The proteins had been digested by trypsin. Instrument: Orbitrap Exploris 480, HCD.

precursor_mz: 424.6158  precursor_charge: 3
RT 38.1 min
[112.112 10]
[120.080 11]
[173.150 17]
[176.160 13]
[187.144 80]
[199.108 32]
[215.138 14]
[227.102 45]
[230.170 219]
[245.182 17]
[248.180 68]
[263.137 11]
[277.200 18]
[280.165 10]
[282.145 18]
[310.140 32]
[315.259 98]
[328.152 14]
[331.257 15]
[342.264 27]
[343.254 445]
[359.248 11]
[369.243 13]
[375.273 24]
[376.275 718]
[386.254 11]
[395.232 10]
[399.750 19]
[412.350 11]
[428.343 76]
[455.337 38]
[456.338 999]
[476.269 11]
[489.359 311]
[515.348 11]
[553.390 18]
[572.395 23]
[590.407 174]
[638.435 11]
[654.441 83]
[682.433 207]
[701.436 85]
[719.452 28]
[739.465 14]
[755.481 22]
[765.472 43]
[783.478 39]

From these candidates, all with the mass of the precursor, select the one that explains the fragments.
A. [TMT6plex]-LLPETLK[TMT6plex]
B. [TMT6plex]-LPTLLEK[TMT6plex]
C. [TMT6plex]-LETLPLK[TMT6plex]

A
Matched fragment ions of the b and y series: 10 for A, 3 for B and 5 for C.

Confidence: confident
Marked peaks:
| m/z | ion |
|---|---|
| 187.144 | TL-28 internal |
| 199.108 | PE-28 internal |
| 215.138 | TL internal |
| 227.102 | PE internal |
| 230.170 | whole tag |
| 245.182 | y2^2+ |
| 310.140 | PET-18 internal |
| 315.259 | a1 |
| 328.152 | PET internal |
| 343.254 | b1 |
| 359.248 | y1-17 |
| 376.275 | y1 |
| 399.750 | y5-18^2+ |
| 428.343 | a2 |
| 456.338 | b2 |
| 489.359 | y2 |
| 553.390 | b3 |
| 572.395 | y3-18 |
| 590.407 | y3 |
| 654.441 | a4 |
| 682.433 | b4 |
| 701.436 | y4-18 |
| 719.452 | y4 |
| 755.481 | a5 |
| 765.472 | b5-18 |
| 783.478 | b5 |